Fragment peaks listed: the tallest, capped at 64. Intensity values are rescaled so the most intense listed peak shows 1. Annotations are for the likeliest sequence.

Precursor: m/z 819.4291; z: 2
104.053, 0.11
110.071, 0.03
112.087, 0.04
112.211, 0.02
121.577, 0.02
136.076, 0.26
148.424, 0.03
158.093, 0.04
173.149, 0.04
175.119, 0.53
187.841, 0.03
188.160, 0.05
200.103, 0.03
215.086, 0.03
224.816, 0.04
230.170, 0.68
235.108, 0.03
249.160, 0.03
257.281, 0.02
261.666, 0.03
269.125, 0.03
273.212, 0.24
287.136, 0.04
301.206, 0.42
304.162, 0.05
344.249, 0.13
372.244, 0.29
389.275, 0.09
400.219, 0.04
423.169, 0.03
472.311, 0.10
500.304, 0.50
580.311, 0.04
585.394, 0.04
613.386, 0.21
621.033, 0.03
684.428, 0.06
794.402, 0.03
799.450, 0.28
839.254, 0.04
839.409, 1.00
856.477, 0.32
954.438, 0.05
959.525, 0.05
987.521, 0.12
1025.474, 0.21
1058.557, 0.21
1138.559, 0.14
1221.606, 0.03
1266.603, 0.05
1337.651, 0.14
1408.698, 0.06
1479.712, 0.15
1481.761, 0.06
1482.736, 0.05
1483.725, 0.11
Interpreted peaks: 175.119 (y1 +R); 304.162 (y2 +E); 580.311 (y4 +YI); 839.409 (y7 +GMA); 954.438 (y8 +D); 1025.474 (y9 +A); 1138.559 (y10 +I); 1266.603 (y11 +Q); 1337.651 (y12 +A); 301.206 (b1 +(tmt)-A); 372.244 (b2 +A); 500.304 (b3 +Q); 613.386 (b4 +I); 684.428 (b5 +A); 799.450 (b6 +D); 856.477 (b7 +G); 987.521 (b8 +M); 1058.557 (b9 +A); 1221.606 (b10 +Y); 158.093 (y1-17); 287.136 (y2-17); 400.219 (y3-17); 273.212 (a1); 344.249 (a2); 472.311 (a3); 585.394 (a4); 959.525 (a8); 200.103 (int(AQ)); 235.108 (int(AY)); 423.169 (int(GMAY)); 104.053 (M immonium); 112.087 (R-17 immonium); 136.076 (Y immonium); 230.170 (intact tag)
Shortlist:
#1 (tmt)-AAQIADGMAYIER, 0.99
Modified residues: a TMT 6/10/11-plex tag on the N-terminus
Calculated mass: 1636.8446 Da
Precursor mass error: -0.6 ppm
Backbone bonds with an ion: 12 of 12
Neutral mass: 1636.844 Da
Termini: one end was not made by the enzyme
Order not shown by the fragments: none

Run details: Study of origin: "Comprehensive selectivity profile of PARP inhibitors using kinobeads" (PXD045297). The sample originates from Homo sapiens. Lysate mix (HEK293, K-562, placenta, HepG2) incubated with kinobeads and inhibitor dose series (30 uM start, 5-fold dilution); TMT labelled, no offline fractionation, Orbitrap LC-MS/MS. Proteins were cut into peptides with trypsin.